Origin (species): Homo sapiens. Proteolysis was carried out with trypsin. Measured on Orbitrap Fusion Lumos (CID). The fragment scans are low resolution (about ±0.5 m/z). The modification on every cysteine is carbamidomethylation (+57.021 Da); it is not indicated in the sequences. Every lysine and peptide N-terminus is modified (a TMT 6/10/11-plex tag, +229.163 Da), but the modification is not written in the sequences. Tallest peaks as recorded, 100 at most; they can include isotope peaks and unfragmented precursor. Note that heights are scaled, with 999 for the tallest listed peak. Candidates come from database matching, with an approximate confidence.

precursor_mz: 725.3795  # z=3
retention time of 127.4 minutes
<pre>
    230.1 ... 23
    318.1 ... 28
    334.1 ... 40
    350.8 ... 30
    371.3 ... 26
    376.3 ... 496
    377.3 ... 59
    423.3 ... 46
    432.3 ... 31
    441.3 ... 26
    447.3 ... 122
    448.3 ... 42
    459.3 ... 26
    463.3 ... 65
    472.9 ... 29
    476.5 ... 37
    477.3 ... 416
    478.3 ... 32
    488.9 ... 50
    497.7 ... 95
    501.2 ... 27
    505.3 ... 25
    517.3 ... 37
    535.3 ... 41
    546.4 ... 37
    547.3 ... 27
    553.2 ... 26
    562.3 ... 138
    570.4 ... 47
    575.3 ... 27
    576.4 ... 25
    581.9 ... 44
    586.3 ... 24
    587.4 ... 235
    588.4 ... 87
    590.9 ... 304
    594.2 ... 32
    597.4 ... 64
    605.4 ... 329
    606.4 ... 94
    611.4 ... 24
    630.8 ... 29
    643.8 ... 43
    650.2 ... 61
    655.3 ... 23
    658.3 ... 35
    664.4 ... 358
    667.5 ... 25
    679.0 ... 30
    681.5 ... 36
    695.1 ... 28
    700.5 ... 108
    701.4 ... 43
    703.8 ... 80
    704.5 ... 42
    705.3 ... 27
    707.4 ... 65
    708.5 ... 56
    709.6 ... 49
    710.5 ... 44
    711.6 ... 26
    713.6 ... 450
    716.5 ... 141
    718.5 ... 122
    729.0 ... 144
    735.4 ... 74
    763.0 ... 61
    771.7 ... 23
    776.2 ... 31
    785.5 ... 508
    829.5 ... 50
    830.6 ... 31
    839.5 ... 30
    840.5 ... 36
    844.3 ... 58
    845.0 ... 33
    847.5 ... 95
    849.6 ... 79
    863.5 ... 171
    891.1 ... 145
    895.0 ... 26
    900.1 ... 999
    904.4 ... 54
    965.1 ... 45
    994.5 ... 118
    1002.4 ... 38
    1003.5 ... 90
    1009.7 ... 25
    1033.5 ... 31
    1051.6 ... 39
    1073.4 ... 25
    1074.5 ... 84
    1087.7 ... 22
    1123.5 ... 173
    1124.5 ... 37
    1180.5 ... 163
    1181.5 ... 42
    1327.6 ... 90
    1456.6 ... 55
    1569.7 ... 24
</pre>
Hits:
1. AYAAEQMEGFELQTK - firm, 99%
Modified residues: only the fixed ones | Molecular formula: C91[13C]8H154N20[15N]2O30S | Theoretical neutral mass: 2173.1131 Da | Explained intensity: 66% | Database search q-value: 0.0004 | From protein: GRIP and coiled-coil domain-containing protein 1 (GCC1, Q96CN9) | Protein positions: 279-293 | Organism: Homo sapiens
Peak assignments:
- y1, 376.3
- y2, 477.3
- y3, 605.4
- y4, 718.5
- y5, 847.5
- y7, 1051.6
- b3, 535.3
- b5, 735.4
- b6, 863.5
- b7(2+), 497.7
- b8, 1123.5
- b8(2+), 562.3
- b9, 1180.5
- b10, 1327.6
- b10(2+), 664.4
- b11, 1456.6
- b11(2+), 729.0
- b12, 1569.7
- b12(2+), 785.5
- b14(2+), 900.1
- y2-H2O, 459.3
- y3-H2O, 587.4
- y4-H2O, 700.5
- y5-H2O, 829.5
- b2-NH3, 447.3
- b14-H2O(2+), 891.1
- a5, 707.4
- y8(2+) or b9(2+), 590.9
- b7 or y6, 994.5
- y1 iso1, 377.3
- b2-NH3 iso1, 448.3
- y2 iso1, 478.3
- y4-H2O iso1, 701.4
- y5-H2O iso1, 830.6
- b8 iso1, 1124.5
- b9 iso1, 1181.5